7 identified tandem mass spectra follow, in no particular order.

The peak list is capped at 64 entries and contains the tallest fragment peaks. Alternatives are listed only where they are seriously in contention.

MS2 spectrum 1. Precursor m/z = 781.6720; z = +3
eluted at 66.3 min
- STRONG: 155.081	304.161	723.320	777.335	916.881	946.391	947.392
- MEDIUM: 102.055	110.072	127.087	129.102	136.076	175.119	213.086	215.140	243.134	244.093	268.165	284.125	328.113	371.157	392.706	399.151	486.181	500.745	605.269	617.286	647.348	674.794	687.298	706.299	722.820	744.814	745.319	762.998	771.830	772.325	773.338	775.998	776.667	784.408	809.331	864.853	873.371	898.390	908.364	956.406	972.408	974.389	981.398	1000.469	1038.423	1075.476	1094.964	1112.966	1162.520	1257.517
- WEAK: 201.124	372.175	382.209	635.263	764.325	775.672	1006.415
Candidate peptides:
- GPLNESQEDEEDSEHGTSLNR, probability 0.99
Intensity explained: 36%
Source protein: Serine/threonine-protein kinase TAO3 (TAOK3, Q9H2K8)
Location: 319-339
Protein's organism: Homo sapiens
Measured neutral mass: 2341.994 Da
Annotated peaks: y16++ = 916.88, b2 = 155.08, y17++ = 981.40, y6 = 647.35, a2 = 127.09, y18++ = 1038.42, y1 = 175.12, y14++ = 809.33, b3 = 268.17, prec-NH3+++ = 776.00, y13++ isotope = 745.32, y15-NH3++ = 864.85, y13++ = 744.81, y19++ = 1094.96, y7 = 784.41, immonium E = 102.06, y16-NH3++ = 908.36, y15++ = 873.37, y7++ = 392.71, y9++ = 500.75, y12++ = 687.30, immonium H = 110.07, prec-H2O+++ = 775.67, b4 = 382.21

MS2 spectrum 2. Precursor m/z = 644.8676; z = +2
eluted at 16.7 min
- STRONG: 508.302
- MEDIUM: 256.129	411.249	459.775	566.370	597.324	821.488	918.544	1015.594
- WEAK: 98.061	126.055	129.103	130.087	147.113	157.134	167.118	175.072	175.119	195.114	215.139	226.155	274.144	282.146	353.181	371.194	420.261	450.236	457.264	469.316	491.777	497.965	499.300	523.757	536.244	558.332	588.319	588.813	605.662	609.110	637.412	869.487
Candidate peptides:
- SSVPPPSAPPPKK, probability 0.99
Intensity explained: 81%
Source protein: Nucleolar and coiled-body phosphoprotein 1 (NOLC1, Q14978)
Location: 290-302
Protein's organism: Homo sapiens
Measured neutral mass: 1287.721 Da
Annotated peaks: y10++ = 508.30, y9++ = 459.78, y10 = 1015.59, y8 = 821.49, y9 = 918.54, b3-H2O = 256.13, y8++ = 411.25, y5 = 566.37, y1 = 147.11, y1-H2O = 129.10, y10-H2O++ = 499.30, int PP = 195.11, b5-H2O = 450.24, b3 = 274.14, y1-NH3 = 130.09, b2 = 175.07, int PP-CO = 167.12, y4 = 469.32, b4-H2O = 353.18, int PPPK = 420.26, int PK = 226.16, b4 = 371.19, int PPS = 282.15, y6 = 637.41

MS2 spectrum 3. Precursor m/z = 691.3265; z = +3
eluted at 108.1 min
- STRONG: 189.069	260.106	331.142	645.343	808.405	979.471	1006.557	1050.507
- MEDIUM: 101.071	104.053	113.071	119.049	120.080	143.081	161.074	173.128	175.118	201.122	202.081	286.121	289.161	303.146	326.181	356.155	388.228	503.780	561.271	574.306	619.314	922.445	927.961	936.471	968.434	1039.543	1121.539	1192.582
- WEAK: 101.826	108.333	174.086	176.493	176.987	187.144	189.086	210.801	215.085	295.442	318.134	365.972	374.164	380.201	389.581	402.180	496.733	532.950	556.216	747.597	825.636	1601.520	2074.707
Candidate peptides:
- [Carbamyl]-Q[Deamidated]DYLKGMAAAGNYAWVNR, probability 0.85
- [Carbamyl]-QDYLKGMAAAGNYAWVNR isolated at M+1, probability 0.10
Either deamidation, or the instrument picked a heavier isotope.
Intensity explained: 60%
Source protein: RNA-splicing ligase RtcB homolog (RTCB, Q9Y3I0)
Location: 304-321
Protein's organism: Homo sapiens
Measured neutral mass: 2070.958 Da
Annotated peaks (first sequence): y8 = 979.47, int GMA = 260.11, y9 = 1050.51, y5 = 645.34, int GM = 189.07, int GMAA = 331.14, y6 = 808.41, y10++ = 561.27, y4 = 574.31, y7 = 922.45, y1 = 175.12, y3 = 388.23, y10 = 1121.54, y2 = 289.16, int GM-CO = 161.07, int AA = 143.08, immonium M = 104.05, y11 = 1192.58

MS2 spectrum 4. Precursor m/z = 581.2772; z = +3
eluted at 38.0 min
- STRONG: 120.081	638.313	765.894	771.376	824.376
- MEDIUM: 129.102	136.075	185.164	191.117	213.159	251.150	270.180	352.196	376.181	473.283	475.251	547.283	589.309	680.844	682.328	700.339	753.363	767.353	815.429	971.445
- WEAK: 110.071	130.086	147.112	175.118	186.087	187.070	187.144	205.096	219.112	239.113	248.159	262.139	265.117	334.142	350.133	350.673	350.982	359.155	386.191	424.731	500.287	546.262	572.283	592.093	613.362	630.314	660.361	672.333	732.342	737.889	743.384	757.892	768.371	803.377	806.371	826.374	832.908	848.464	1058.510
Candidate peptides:
- IHTYGQAFGEYVNDK, probability 0.99
Intensity explained: 60%
Source protein: 4-galactosyl-N-acetylglucosaminide 3-alpha-L-fucosyltransferase 9 (FUT9, Q9Y231)
Location: 215-229
Protein's organism: Homo sapiens
Measured neutral mass: 1740.810 Da
Annotated peaks: immonium F = 120.08, y7 = 824.38, b7 = 771.38, y5 = 638.31, b6 = 700.34, y3 = 376.18, y4 = 475.25, immonium Y = 136.08, b2 = 251.15, y8 = 971.45, y6 = 767.35, y1-H2O = 129.10, b7-H2O = 753.36, b6-H2O = 682.33, int AF-CO = 191.12, b3 = 352.20, a7 = 743.38, y1 = 147.11, int GEY = 350.13, b5 = 572.28, y3-NH3 = 359.16, immonium H = 110.07, int GE = 187.07, int FG = 205.10, b6++ = 350.67, y7-H2O = 806.37, y2 = 262.14, int AF = 219.11, y1-NH3 = 130.09, int HT = 239.11, b7++ = 386.19, int GQ = 186.09, int TY = 265.12

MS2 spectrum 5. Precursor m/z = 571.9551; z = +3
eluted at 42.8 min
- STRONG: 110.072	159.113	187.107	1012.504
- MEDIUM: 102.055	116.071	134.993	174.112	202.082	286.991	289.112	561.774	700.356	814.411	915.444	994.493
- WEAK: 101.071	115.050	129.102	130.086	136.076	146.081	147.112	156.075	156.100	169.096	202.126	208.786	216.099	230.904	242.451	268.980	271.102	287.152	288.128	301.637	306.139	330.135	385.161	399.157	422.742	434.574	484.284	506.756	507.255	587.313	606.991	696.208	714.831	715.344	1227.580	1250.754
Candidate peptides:
- VSVSNSQPTNESHSIK, probability 0.90
Intensity explained: 66%
Source protein: Equilibrative nucleoside transporter 1 (SLC29A1, Q99808)
Location: 268-283
Protein's organism: Homo sapiens
Measured neutral mass: 1712.843 Da
Annotated peaks: y9 = 1012.50, b2 = 187.11, immonium H = 110.07, a2 = 159.11, int SN = 202.08, y9-H2O = 994.49, y7 = 814.41, y8 = 915.44, immonium E = 102.06, int SNS = 289.11, y6 = 700.36, y10-H2O++ = 561.77, y13++ = 714.83, immonium Q = 101.07, y11 = 1227.58, y9++ isotope = 507.26, y4 = 484.28, y1-H2O = 129.10, int SNS-H2O = 271.10, int SQ = 216.10, y1-NH3 = 130.09, y9++ = 506.76, y1 = 147.11, b2-H2O = 169.10

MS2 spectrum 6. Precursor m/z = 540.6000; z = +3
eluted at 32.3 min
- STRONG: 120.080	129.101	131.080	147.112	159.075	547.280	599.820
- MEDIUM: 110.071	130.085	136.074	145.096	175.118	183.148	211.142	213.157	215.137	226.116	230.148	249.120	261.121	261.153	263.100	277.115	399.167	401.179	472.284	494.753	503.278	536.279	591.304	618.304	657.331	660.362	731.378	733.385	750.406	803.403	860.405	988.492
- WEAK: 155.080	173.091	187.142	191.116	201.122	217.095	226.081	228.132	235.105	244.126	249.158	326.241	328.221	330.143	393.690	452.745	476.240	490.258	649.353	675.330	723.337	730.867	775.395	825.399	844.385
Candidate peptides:
- SAFDPLKNQDEINK isolated at M+1, probability 0.90
Intensity explained: 55%
Source protein: Protein TFG (TFG, Q92734)
Location: 166-179
Protein's organism: Homo sapiens
Measured neutral mass: 1618.778 Da (M+1 peak)
Annotated peaks: y1-H2O = 129.10, immonium F = 120.08, y2++ = 131.08, y10++ = 599.82, b2 = 159.08, y1 = 147.11, y7 = 860.41, y2 = 261.15, y8 = 988.49, y4 = 503.28, int FD = 263.10, int PL-CO = 183.15, y8++ = 494.75, y10-NH3++ = 591.30, y1-NH3 = 130.09, y5 = 618.30, y11++ = 657.33, int PL = 211.14, y12++ = 730.87, int FD-CO = 235.11, y2-NH3 = 244.13, int IN = 228.13

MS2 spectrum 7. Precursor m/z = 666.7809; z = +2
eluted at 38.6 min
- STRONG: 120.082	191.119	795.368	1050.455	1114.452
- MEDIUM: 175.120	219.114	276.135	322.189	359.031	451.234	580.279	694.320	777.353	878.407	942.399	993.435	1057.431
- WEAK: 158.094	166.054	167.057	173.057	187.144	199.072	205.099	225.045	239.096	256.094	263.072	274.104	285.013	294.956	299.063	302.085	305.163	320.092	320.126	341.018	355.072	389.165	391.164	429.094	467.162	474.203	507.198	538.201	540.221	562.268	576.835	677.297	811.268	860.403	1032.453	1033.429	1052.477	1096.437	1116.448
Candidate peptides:
- AFGDM[Oxidation]TNEEFR, probability 0.99
Intensity explained: 86%
Source protein: Cathepsin L2 (CTSV, O60911)
Location: 79-89
Protein's organism: Homo sapiens
Measured neutral mass: 1331.547 Da
Annotated peaks: a2 = 191.12, immonium F = 120.08, y9 = 1114.45, y9-CH4SO = 1050.46, y6 = 795.37, b2 = 219.11, y2 = 322.19, y5 = 694.32, y7-CH4SO = 878.41, y3 = 451.23, y1 = 175.12, y7 = 942.40, y4 = 580.28, y8 = 1057.43, y8-CH4SO = 993.44, y6-H2O = 777.35, b3 = 276.14, int FGD = 320.13, b4 = 391.16, int GDM[Oxidation] = 320.09, int DM[Oxidation] = 263.07, y9-H2O = 1096.44, int FG = 205.10, b5-CH4SO = 474.20, y5-NH3 = 677.30, b5 = 538.20, int FGDM[Oxidation] = 467.16, y4-H2O = 562.27, y1-NH3 = 158.09, y2-NH3 = 305.16, int GD = 173.06

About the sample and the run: Source organism: Homo sapiens. How were the ions fragmented? By HCD.